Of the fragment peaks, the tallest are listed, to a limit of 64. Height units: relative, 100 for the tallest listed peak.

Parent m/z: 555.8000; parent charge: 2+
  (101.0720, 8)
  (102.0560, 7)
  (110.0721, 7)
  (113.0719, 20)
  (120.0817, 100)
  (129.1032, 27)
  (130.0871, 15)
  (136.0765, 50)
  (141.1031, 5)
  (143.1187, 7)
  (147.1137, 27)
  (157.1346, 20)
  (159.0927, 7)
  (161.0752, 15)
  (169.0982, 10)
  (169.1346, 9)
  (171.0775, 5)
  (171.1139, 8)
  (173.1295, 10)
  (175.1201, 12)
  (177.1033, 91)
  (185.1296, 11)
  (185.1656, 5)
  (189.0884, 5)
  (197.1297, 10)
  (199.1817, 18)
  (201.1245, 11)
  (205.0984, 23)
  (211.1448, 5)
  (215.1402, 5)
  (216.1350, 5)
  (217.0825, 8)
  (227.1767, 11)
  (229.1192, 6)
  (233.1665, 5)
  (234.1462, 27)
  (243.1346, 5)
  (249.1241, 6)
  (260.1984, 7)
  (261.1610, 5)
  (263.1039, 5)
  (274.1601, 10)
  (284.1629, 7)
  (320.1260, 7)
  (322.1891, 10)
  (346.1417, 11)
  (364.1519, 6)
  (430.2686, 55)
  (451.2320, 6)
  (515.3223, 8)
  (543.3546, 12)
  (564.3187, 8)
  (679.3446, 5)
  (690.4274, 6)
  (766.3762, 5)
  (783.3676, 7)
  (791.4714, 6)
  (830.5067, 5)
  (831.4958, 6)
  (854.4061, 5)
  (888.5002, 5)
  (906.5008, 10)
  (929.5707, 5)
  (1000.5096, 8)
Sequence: GFDTFLPVSK (firm)
Mods: none; Monoisotopic mass: 1109.5757 Da; Bonds covered: 7 of 9; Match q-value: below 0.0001; Protein: oxaloacetate tautomerase (CAALFM_C114320CA, A0A1D8PFV6); Position in protein: 120-129; Protein's organism: Candida albicans; Neutral mass: 1109.585 Da
Peak identities:
  (101.0720, 8) n/a
  (102.0560, 7) n/a
  (110.0721, 7) n/a
  (113.0719, 20) n/a
  (120.0817, 100) immonium F
  (129.1032, 27) y(1)-H2O
  (130.0871, 15) y(1)-NH3
  (136.0765, 50) n/a
  (141.1031, 5) n/a
  (143.1187, 7) n/a
  (147.1137, 27) y(1)
  (157.1346, 20) n/a
  (159.0927, 7) n/a
  (161.0752, 15) n/a
  (169.0982, 10) n/a
  (169.1346, 9) int(PV-CO)
  (171.0775, 5) n/a
  (171.1139, 8) n/a
  (173.1295, 10) n/a
  (175.1201, 12) n/a
  (177.1033, 91) a(2)
  (185.1296, 11) n/a
  (185.1656, 5) n/a
  (189.0884, 5) int(DT-CO)
  (197.1297, 10) int(PV)
  (199.1817, 18) n/a
  (201.1245, 11) n/a
  (205.0984, 23) b(2)
  (211.1448, 5) int(LP)
  (215.1402, 5) n/a
  (216.1350, 5) y(2)-H2O
  (217.0825, 8) int(DT)
  (227.1767, 11) n/a
  (229.1192, 6) n/a
  (233.1665, 5) int(FL-CO)
  (234.1462, 27) y(2)
  (243.1346, 5) n/a
  (249.1241, 6) int(TF)
  (260.1984, 7) n/a
  (261.1610, 5) int(FL)
  (263.1039, 5) int(FD)
  (274.1601, 10) n/a
  (284.1629, 7) int(PVS)
  (320.1260, 7) b(3)
  (322.1891, 10) n/a
  (346.1417, 11) int(FDT-H2O)
  (364.1519, 6) int(FDT)
  (430.2686, 55) y(4)
  (451.2320, 6) n/a
  (515.3223, 8) n/a
  (543.3546, 12) y(5)
  (564.3187, 8) n/a
  (679.3446, 5) n/a
  (690.4274, 6) y(6)
  (766.3762, 5) n/a
  (783.3676, 7) n/a
  (791.4714, 6) y(7)
  (830.5067, 5) n/a
  (831.4958, 6) n/a
  (854.4061, 5) n/a
  (888.5002, 5) n/a
  (906.5008, 10) y(8)
  (929.5707, 5) n/a
  (1000.5096, 8) n/a

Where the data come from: Sample organism: Candida albicans. Recorded for this sample: material: isolated mitochondria; extract: FASP trypsin digest. The digesting enzyme was trypsin. Precursors were fragmented using HCD; instrument: LTQ Orbitrap Elite.